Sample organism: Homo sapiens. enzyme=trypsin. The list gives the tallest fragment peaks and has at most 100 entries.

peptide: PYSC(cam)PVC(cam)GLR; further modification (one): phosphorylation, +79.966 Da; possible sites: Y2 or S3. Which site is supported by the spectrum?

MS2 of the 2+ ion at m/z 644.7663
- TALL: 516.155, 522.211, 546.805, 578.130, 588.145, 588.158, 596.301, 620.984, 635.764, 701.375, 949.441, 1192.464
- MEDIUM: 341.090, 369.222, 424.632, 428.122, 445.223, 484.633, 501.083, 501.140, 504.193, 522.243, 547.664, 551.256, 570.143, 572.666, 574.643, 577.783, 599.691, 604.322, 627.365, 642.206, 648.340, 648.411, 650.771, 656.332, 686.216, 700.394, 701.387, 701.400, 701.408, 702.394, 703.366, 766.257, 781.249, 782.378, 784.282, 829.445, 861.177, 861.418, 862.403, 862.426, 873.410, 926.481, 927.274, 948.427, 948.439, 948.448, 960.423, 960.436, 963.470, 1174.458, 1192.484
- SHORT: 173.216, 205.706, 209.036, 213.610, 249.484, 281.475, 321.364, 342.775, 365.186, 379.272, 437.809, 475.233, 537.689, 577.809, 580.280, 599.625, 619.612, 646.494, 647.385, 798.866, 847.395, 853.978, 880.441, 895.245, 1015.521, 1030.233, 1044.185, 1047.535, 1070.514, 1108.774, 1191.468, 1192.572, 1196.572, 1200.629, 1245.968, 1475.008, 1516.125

The position is Y2, as in PY(ph)SC(cam)PVC(cam)GLR. b(2) at 341.090 and y(8) at 948.439 will fit Y2 but will not fit S3.

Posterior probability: 99%
Peak annotations: 341.090 -> b(2) | 428.122 -> b(3) | 570.143 -> b(4)-18 | 588.158 -> b(4) | 604.322 -> y(5) | 635.764 -> prec-18^2+ | 701.375 -> y(6) | 766.257 -> b(6)-18 | 784.282 -> b(6) | 861.418 -> y(7) | 862.426 -> y(7) isotope | 948.439 -> y(8) | 1174.458 -> y(9)-17 | 1191.468 -> y(9)